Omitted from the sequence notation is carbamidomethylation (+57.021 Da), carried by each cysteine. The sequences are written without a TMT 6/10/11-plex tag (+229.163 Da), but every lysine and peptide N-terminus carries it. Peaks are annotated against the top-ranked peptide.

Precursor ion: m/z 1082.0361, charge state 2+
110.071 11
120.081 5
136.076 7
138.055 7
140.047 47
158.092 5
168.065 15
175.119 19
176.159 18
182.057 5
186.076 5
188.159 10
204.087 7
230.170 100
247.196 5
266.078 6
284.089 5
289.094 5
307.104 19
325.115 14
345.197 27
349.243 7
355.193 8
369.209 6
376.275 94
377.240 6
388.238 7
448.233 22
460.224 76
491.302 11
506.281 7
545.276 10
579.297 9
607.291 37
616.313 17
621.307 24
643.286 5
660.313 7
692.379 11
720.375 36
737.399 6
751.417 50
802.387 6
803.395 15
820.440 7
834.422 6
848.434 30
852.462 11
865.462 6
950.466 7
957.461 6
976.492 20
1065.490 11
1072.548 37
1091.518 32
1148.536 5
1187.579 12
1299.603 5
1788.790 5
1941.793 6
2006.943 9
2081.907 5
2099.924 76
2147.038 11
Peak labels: {"y1+ +K": 376.275, "y2+ +D": 491.302, "y4+ +PY": 751.417, "y5+ +T": 852.462, "y7+ +GY": 1072.548, "y8+ +N[Deamidated]": 1187.579, "b1+ +D": 345.197, "b2+ +D": 460.224, "b3+ +F": 607.291, "b4+ +L": 720.375, "b5+ +Q": 848.434, "b6+ +Q": 976.492, "b7+ +N[Deamidated]": 1091.518, "b8+ +G": 1148.536, "a3+": 579.297, "a4+": 692.379, "a5+": 820.440, "immonium F": 120.081, "immonium Y": 136.076, "intact tag": 230.170}
Putative peptide: DDFLQQN[Deamidated]GYTPYDK
Estimated confidence: 99%
Also possible: nothing close
Mods: deamidation on N7 | Elemental formula: C92[13C]8H145N19[15N]2O32 | Calculated mass: 2162.0574 Da | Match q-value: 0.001 | Species: Nematostella vectensis | Observed mass: 2162.058 Da | Stretches of unproven order: P11-Y12

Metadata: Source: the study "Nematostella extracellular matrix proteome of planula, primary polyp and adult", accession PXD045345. Sample from Nematostella vectensis. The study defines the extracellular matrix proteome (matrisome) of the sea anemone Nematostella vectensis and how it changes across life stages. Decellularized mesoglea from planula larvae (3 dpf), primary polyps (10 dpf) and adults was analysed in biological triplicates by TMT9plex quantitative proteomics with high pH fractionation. The sample: material: decellularized mesoglea (extracellular matrix). The peptides come from proteins digested with trypsin. Instrument of acquisition: Q Exactive.